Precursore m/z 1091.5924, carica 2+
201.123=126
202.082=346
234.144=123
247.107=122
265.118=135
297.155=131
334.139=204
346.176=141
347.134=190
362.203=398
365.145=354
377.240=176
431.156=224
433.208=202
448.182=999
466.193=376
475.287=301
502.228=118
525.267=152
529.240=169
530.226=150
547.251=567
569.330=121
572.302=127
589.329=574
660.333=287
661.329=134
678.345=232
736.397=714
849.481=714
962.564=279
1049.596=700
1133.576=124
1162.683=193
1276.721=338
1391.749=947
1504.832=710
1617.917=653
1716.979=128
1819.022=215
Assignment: NSYTVLIDNLSILFNLGASK 99%
PTMs: none
Chemical formula: C99H160N24O31
Calculated mass: 2181.1681 Da
Mass error: +1.0 ppm
Bonds covered: 16 of 19
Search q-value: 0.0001
Measured neutral mass: 2181.170 Da
Peak annotations:
* 201.123 = int(TV)
* 202.082 = b_2
* 234.144 = y_2
* 247.107 = int(YT-H2O)
* 265.118 = int(YT)
* 347.134 = b_3-H2O
* 362.203 = y_4
* 365.145 = b_3
* 448.182 = b_4-H2O
* 466.193 = b_4
* 475.287 = y_5
* 547.251 = b_5-H2O
* 572.302 = y_6-NH3
* 589.329 = y_6
* 660.333 = b_6-H2O
* 678.345 = b_6
* 736.397 = y_7
* 849.481 = y_8
* 962.564 = y_9
* 1049.596 = y_10
* 1133.576 = b_10
* 1162.683 = y_11
* 1276.721 = y_12
* 1391.749 = y_13
* 1504.832 = y_14
* 1617.917 = y_15
* 1716.979 = y_16

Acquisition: Material from Drosophila melanogaster was analysed. Conditions of this sample: material: ovary; genotype: transgenic Zucchini-TurboID; treatment: bait: Zucchini-TurboID; extract: streptavidin-enriched biotinylated peptides. Digestion was done with trypsin. How were the spectra acquired? On Orbitrap Eclipse, using HCD.